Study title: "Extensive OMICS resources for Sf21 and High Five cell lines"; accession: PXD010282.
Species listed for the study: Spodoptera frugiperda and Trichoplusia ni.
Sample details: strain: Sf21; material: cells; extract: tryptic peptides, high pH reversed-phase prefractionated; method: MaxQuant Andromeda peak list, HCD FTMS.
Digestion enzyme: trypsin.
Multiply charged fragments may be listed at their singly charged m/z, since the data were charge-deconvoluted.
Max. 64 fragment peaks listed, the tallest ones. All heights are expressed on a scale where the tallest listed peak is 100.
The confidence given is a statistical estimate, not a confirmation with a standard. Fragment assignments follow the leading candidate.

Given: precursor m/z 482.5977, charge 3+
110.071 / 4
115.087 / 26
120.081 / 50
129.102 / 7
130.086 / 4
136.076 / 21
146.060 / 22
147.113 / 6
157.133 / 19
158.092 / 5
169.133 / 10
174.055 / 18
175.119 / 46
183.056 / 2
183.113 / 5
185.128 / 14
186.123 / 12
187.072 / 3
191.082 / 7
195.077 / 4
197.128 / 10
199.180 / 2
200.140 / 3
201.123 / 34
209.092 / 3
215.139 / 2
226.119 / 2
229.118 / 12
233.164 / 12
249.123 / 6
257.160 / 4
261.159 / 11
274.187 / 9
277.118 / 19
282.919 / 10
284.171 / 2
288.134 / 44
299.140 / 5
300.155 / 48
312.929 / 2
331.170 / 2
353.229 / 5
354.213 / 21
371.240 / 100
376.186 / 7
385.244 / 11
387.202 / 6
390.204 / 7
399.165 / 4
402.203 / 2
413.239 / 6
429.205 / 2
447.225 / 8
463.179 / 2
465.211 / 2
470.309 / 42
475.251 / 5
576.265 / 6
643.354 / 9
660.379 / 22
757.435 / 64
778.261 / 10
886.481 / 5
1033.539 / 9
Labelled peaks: 175.12 [y1], 274.19 [y2], 371.24 [y3], 186.12 [y3++], 470.31 [y4], 660.38 [y5], 757.44 [y6], 886.48 [y7], 1033.54 [y8], 185.13 [b2], 300.16 [b3], 413.24 [b4], 158.09 [y1-NH3], 257.16 [y2-NH3], 353.23 [y3-H2O], 354.21 [y3-NH3], 643.35 [y5-NH3], 157.13 [a2], 385.24 [a4], 169.13 [internal-VP-CO], 187.07 [internal-AD], 197.13 [internal-VP], 201.12 [internal-DI-CO], 229.12 [internal-DI], 233.16 [internal-IF-CO], 249.12 [internal-FE-CO], 261.16 [internal-IF], 277.12 [internal-FE], 288.13 [internal-PW[Trp->Kynurenin]], 376.19 [internal-DIF], 387.20 [internal-PW[Trp->Kynurenin]V], 390.20 [internal-IFE], 447.23 [internal-ADIF], 120.08 [imm F]
Peptide: IADIFEPW[Trp->Kynurenin]VPVR
Confidence in the match: fairly high, 90%
Elemental formula: C69H104N16O18
Calculated mass: 1444.7715 Da
Intensity explained: 78%
Backbone bonds with an ion: 10 of 11
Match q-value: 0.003